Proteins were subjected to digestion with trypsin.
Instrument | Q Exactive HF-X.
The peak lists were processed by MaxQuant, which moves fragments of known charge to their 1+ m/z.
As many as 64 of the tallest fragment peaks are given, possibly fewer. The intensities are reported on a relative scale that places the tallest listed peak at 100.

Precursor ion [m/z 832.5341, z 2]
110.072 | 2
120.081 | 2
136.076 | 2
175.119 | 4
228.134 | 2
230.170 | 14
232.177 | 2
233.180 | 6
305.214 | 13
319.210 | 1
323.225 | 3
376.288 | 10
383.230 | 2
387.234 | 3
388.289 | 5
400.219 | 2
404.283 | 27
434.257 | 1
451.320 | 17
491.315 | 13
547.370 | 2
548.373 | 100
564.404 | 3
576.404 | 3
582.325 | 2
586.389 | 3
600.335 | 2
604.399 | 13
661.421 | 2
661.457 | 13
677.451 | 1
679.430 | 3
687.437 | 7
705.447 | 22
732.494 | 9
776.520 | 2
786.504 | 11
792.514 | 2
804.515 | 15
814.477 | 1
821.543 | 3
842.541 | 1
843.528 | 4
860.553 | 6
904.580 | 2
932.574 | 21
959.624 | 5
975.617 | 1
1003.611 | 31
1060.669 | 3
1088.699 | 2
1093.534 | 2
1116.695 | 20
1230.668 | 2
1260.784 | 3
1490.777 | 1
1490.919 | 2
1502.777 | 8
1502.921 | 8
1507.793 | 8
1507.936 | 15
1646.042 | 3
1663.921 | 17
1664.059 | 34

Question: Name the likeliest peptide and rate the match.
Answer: {"[TMTpro]-VSLTVQALPK[TMTpro]": "confident"}

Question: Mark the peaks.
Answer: VQ internal at 228.134; cleaved tag at 305.214; a1+ at 376.288; TVQA internal at 400.219; b1+ at 404.283; y1+ at 451.320; b2+ at 491.315; y2+ at 548.373; a3+ at 576.404; b3-H2O+ at 586.389; b3+ at 604.399; y3+ at 661.457; a4+ at 677.451; b4-H2O+ at 687.437; b4+ at 705.447; y4+ at 732.494; a5+ at 776.520; b5-H2O+ at 786.504; b5+ at 804.515; y5-NH3+ at 843.528; y5+ at 860.553; a6+ at 904.580; b6+ at 932.574; y6+ at 959.624; a7+ at 975.617; b7+ at 1003.611; y7+ at 1060.669; a8+ at 1088.699; b8+ at 1116.695; y9+ at 1260.784; precursor+ at 1664.059